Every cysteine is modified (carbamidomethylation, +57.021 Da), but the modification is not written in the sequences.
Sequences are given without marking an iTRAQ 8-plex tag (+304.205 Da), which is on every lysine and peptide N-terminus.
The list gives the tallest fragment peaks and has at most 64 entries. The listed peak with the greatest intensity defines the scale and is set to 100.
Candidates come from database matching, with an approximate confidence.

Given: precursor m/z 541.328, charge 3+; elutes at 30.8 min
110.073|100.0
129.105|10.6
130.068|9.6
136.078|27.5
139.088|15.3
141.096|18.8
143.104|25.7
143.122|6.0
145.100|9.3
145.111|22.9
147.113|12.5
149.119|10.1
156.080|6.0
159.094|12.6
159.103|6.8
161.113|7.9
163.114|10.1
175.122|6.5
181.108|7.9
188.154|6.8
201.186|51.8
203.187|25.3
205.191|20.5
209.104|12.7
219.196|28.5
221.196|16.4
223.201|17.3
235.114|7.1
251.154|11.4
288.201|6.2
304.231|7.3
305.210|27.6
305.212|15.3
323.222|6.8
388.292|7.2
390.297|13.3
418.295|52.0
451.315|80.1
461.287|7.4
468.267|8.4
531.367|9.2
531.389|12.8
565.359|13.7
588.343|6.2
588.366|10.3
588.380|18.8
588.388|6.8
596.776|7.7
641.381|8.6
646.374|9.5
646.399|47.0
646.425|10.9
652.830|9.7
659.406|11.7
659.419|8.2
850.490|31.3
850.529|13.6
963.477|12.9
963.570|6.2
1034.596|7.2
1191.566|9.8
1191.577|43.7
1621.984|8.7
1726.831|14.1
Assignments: Imm-H = 110.073, whole tag = 305.212, a1 = 390.297, b1 = 418.295, y1 = 451.315, b2 = 531.389, y2 = 588.380, b3 = 646.399, y3 = 659.419, b5 = 850.490, b6 = 963.570, precursor = 1621.984
Possible peptides:
* LIDFGIAHK (75%)
* IIDFGLAHK (10%)
I/L variants: identical fragment masses.

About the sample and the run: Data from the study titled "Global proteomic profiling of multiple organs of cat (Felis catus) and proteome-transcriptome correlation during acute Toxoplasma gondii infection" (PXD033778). Sampled organism(s): Felis catus. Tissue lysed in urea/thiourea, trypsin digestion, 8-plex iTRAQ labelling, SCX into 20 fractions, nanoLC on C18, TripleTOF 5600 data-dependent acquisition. Conditions of this sample: time: 7 days post-infection. Proteins were digested with trypsin. MS instrument: TripleTOF 5600.